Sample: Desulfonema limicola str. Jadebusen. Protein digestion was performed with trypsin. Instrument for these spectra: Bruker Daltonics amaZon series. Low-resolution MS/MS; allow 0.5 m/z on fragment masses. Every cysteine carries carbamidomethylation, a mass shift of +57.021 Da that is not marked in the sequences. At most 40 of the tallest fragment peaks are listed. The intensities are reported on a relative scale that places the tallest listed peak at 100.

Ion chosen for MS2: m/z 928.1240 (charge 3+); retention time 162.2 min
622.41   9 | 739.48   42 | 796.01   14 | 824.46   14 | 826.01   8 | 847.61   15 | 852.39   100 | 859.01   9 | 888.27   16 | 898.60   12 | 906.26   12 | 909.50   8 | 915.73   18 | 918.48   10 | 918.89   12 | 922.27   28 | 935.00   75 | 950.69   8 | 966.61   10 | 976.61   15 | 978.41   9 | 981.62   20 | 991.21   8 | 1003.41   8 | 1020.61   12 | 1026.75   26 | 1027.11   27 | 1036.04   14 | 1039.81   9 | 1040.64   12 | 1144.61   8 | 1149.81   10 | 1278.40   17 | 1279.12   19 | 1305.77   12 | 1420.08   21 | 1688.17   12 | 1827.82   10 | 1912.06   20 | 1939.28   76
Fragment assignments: 966.61 (y8); 739.48 (y13++); 796.01 (y14++); 824.46 (y15++); 906.26 (y16++); 1939.28 (y18); 1026.75 (y19++); 1278.40 (y24++); 915.73 (b9); 1305.77 (b13); 852.39 (b17++); 847.61 (y7-H2O); 898.60 (b9-NH3); 950.69 (b19-H2O++); 922.27 (parent-H2O+++)
Putative peptide: NLPTAAYIAGYGLGPDEITQALDKYK (90%)
Molecular formula: C127H196N30O40; Monoisotopic mass: 2781.4225 Da; Backbone bonds with an ion: 10 of 25; Organism: Desulfonema limicola; Residues whose order the peaks leave open: N1-L2, P3-Y7, G14-E17, T19-K26